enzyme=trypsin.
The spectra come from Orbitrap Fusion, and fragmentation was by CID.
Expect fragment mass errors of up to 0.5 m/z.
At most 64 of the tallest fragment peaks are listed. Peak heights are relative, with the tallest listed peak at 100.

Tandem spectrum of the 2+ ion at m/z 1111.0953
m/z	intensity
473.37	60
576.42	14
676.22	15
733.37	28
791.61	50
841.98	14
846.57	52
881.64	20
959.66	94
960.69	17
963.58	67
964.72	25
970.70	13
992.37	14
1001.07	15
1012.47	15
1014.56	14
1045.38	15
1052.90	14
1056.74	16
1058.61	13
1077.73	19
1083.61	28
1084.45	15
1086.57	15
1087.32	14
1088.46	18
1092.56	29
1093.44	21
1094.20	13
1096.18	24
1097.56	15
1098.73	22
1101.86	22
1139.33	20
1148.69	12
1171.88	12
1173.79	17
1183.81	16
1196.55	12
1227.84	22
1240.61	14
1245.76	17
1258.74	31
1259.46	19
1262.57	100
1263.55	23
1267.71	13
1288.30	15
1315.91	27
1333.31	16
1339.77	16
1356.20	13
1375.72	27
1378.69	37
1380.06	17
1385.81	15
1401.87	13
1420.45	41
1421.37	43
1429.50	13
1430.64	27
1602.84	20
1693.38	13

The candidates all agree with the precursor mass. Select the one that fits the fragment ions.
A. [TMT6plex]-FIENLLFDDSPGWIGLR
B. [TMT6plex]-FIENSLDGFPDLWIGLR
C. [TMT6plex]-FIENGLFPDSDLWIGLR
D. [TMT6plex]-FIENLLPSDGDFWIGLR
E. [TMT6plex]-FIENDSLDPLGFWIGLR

D, peptide [TMT6plex]-FIENLLPSDGDFWIGLR.

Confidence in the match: 0.99
Assigned peaks: y11 (1262.57), b6 (959.66), y8 (963.58), y8-H2O++ or b2-NH3 (473.37), b5 (846.57), y6 (791.61), b9 (1258.74), b4 (733.37), b11 (1430.64), y12 (1375.72), b10 (1315.91), y8 13C (964.72), y11 13C (1263.55), y14 (1602.84), b6 13C (960.69), b7 (1056.74), b9-H2O (1240.61), y10-NH3 (1148.69)